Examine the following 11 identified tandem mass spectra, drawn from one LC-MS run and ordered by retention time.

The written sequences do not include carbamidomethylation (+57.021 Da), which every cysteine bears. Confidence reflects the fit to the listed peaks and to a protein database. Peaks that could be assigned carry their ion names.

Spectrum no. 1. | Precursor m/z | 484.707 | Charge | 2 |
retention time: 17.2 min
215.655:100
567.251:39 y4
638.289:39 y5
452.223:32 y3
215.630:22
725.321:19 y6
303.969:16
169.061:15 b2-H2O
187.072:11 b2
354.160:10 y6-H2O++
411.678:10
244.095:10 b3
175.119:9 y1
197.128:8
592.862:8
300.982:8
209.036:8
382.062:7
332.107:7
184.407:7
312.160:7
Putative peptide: (ac)-SGGSADYNR, 99%
Modifications: acetylation on the N-terminus
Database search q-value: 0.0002

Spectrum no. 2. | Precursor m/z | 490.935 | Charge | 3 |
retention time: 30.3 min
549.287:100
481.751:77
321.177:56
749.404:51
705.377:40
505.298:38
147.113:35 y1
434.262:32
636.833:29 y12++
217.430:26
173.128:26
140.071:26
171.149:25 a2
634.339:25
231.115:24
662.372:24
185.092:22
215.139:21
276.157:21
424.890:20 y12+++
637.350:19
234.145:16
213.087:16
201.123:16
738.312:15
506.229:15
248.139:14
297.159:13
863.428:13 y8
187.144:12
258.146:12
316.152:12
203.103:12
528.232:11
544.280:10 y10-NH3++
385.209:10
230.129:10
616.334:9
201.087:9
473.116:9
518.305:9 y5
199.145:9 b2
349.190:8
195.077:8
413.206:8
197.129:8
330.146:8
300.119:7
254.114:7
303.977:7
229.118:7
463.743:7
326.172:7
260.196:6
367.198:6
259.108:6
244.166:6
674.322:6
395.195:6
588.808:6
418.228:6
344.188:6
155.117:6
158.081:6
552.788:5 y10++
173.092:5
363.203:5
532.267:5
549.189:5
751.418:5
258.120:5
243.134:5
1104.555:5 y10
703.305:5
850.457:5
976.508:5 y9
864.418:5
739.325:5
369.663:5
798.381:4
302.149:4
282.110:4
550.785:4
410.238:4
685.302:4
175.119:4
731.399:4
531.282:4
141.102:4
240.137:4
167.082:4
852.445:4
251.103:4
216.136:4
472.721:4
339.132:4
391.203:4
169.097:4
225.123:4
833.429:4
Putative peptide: VVPAQLSEEGSARK, 90%
Modifications: none
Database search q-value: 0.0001
Protein match: Eukaryotic translation initiation factor 4B (EIF4B, F1MYS7)
Apparently also in the isolation window: ETSLDISSK [z=2] - 234.145 y2; 321.177 y3; 434.262 y4; 549.287 y5; 662.372 y6; 749.404 y7; 850.457 y8

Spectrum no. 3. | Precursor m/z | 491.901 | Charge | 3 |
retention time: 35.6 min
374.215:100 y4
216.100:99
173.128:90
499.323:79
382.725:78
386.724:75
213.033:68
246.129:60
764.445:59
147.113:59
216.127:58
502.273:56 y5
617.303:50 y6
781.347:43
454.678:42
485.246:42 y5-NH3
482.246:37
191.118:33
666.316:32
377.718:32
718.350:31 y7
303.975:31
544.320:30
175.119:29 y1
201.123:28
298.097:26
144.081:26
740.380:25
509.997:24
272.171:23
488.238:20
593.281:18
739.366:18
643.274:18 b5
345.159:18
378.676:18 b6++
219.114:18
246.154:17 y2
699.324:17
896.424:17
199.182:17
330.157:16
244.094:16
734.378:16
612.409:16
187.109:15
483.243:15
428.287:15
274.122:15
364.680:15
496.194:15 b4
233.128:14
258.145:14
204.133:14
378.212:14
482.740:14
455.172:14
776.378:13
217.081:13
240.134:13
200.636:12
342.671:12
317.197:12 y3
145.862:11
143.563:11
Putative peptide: TPHCFLTDQGAAR, 99%
Modifications: only the fixed ones
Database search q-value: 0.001
Protein match: Isoaspartyl peptidase/L-asparaginase (ASRGL1, Q32LE5)

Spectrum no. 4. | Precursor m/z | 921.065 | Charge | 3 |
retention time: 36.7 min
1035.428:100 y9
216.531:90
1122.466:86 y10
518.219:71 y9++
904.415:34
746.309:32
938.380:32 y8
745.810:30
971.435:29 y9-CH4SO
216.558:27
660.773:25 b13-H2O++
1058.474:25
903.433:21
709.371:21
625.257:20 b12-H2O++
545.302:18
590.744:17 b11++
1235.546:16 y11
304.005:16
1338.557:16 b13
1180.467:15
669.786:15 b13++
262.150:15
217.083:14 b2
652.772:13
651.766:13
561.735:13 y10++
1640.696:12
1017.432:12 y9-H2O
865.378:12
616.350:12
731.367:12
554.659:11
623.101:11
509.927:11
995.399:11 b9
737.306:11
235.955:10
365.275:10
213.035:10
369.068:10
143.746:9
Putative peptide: TDATDGRDYNASASTISPPSSM(ox)EEDK, 90%
Modifications: oxidation on M22
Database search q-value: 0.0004
Protein match: Microtubule associated protein 1B (MAP1B, A0A3Q1MTY6)

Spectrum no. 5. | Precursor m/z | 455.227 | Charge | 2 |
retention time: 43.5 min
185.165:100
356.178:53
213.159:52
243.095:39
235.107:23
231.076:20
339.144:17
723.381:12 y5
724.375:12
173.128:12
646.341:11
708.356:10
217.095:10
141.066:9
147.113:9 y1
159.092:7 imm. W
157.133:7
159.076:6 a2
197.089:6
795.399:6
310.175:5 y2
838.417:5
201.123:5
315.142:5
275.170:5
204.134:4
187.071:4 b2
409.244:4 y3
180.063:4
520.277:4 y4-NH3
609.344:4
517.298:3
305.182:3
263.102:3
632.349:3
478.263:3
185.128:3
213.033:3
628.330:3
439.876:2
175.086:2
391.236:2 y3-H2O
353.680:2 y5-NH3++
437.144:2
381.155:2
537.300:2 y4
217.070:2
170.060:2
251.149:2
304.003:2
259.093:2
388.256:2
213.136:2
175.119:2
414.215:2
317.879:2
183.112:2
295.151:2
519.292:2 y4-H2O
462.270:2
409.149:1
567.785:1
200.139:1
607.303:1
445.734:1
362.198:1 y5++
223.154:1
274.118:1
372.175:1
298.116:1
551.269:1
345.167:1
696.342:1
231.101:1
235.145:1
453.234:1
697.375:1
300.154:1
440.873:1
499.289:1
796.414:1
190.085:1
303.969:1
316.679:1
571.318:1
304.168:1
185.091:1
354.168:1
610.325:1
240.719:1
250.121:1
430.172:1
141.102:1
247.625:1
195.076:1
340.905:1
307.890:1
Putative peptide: ADWQVYK, 90%
Modifications: none
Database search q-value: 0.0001
Protein match: Transcription factor A, mitochondrial (TFAM, Q0II87)

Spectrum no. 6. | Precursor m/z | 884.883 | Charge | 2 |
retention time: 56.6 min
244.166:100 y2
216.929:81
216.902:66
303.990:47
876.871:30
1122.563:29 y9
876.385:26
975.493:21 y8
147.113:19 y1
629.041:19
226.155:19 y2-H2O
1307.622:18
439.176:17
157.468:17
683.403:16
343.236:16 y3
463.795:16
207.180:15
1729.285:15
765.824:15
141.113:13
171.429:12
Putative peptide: GCDEGQFNEQNFVPK, 90%
Modifications: only the fixed ones
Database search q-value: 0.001
Protein match: 3-oxoacyl-[acyl-carrier-protein] synthase, mitochondrial (OXSM, Q0VCA7)

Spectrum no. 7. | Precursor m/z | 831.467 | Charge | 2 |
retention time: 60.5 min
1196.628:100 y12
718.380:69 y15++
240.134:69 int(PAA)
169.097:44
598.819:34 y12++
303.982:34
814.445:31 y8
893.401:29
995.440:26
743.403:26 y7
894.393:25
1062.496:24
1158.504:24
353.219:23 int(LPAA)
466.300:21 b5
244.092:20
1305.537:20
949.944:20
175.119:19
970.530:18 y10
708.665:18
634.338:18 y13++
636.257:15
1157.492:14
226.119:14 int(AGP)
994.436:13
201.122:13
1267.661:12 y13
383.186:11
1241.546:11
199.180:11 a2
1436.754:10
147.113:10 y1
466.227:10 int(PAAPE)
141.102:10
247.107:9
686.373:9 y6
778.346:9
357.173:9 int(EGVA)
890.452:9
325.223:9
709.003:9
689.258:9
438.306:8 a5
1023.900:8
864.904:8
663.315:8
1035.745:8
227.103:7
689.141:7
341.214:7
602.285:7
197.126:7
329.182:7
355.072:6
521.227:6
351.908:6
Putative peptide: LLPAAPEGVAGPQSNLK, 99%
Modifications: none
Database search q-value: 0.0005
Protein match: E3 ubiquitin-protein ligase RNF213 (LOC509283, A0A3Q1LV49)

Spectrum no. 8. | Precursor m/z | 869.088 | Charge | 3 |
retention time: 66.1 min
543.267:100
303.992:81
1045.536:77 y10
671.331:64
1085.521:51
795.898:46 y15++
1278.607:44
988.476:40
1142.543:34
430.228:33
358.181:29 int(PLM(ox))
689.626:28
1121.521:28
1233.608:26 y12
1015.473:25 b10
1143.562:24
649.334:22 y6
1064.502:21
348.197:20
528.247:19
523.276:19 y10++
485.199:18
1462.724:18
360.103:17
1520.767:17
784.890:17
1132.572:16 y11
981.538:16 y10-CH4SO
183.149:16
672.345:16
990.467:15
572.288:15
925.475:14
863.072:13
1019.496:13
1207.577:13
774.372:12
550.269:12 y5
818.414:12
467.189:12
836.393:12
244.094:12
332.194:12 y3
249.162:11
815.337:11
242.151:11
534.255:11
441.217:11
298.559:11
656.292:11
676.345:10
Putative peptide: SLQDEGQSAVPLM(ox)TSPEAVVAM(ox)GQK, 90%
Modifications: oxidation on M13 and oxidation on M22
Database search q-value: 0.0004
Protein match: Microtubule-associated protein 4 (MAP4, P36225)

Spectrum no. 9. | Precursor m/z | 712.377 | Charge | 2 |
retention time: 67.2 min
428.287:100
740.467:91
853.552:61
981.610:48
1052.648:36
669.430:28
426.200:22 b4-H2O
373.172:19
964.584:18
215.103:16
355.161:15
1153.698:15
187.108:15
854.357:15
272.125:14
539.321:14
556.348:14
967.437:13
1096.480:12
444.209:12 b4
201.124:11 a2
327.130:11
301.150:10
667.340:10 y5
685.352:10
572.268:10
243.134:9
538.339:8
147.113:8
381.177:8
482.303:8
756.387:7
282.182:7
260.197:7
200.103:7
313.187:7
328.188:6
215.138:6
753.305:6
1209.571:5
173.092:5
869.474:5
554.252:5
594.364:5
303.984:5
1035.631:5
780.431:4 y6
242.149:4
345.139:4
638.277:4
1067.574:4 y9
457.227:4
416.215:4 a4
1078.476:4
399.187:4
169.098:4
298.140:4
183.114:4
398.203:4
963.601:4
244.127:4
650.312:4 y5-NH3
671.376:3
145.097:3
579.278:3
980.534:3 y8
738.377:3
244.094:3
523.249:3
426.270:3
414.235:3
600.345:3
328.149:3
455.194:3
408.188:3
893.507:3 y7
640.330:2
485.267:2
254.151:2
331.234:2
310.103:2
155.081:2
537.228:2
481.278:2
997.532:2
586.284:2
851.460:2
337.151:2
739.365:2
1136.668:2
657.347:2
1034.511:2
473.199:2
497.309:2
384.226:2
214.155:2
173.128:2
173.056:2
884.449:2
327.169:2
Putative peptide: EVQSSLIETVYR, 90%
Modifications: none
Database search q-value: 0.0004
Protein match: Serine/threonine-protein phosphatase with EF-hands (PPEF1, F1MBQ1)
Apparently also in the isolation window: GDVTAQIALQPALK [z=2] - 147.113 y1; 173.056 b2; 260.197 y2; 272.125 b3; 331.234 y3; 373.172 b4; 428.287 y4; 556.348 y5; 572.268 b6; 669.430 y6; 685.352 b7; 740.467 y7; 756.387 b8; 853.552 y8; 869.474 b9; 981.610 y9; 997.532 b10; 1052.648 y10; 1153.698 y11

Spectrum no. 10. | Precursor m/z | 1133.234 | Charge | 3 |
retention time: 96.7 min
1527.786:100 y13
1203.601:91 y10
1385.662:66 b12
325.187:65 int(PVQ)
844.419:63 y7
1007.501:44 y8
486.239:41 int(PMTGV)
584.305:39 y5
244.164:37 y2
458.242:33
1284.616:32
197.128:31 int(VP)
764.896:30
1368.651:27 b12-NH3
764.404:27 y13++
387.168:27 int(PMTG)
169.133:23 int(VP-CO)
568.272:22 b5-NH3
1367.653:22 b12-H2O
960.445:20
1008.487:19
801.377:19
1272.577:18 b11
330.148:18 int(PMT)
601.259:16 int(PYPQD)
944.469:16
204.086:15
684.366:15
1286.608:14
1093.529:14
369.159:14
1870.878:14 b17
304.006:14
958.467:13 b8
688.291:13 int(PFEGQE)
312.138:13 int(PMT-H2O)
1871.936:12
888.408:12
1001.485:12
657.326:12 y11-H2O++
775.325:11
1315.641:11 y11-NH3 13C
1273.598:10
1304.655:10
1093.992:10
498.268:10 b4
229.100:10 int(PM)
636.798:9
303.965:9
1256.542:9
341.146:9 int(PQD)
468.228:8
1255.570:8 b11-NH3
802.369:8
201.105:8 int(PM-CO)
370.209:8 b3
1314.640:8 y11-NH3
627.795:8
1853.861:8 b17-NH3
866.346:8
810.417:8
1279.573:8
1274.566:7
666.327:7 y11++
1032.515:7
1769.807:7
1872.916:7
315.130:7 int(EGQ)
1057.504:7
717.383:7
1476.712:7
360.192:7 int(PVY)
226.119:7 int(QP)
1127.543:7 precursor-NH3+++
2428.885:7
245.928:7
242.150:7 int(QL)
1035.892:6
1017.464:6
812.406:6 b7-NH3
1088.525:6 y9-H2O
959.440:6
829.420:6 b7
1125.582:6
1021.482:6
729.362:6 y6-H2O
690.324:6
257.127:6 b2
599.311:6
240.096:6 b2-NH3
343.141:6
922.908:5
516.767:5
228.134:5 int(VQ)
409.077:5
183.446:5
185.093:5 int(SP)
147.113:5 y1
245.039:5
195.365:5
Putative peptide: QQLQSPFEGQEIPMTGVPVQPVYPYPQDPK, 99%
Modifications: none
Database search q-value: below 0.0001
Protein match: Shisa family member 4 (SHISA4, A0AAA9S8J2)

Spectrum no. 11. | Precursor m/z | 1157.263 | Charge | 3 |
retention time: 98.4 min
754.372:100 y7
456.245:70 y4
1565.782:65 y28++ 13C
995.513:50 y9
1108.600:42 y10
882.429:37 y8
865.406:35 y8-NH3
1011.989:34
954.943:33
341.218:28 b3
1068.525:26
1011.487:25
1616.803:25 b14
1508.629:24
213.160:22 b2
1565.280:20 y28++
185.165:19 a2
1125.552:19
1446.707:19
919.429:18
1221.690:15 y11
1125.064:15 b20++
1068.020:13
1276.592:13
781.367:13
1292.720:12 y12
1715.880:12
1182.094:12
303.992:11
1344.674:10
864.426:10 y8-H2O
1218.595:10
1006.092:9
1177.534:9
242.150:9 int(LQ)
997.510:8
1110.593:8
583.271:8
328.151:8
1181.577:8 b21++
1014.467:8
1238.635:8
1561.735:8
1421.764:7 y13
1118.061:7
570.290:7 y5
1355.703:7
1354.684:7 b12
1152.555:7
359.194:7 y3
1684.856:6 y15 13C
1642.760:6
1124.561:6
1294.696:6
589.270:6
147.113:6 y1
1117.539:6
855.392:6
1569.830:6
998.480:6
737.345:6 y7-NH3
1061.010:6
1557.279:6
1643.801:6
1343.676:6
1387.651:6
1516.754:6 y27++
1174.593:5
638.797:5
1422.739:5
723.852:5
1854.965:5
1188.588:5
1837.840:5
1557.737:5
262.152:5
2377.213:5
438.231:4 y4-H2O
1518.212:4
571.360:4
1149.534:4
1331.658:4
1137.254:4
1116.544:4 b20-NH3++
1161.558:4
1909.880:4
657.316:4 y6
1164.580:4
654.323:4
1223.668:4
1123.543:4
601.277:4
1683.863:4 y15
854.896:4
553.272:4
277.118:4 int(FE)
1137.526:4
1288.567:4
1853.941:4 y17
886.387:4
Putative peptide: VLQPPPEQEHAQYVGLDFEAILIQPSNPPDK, 99%
Modifications: none
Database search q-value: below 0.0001
Protein match: Acylamino-acid-releasing enzyme (APEH, P80227)

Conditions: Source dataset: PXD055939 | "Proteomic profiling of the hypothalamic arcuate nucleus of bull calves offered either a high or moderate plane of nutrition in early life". The sample was obtained from Bos taurus. The sample: material: hypothalamic arcuate nucleus. Protease: trypsin. How were the spectra acquired? On Q Exactive HF, using HCD.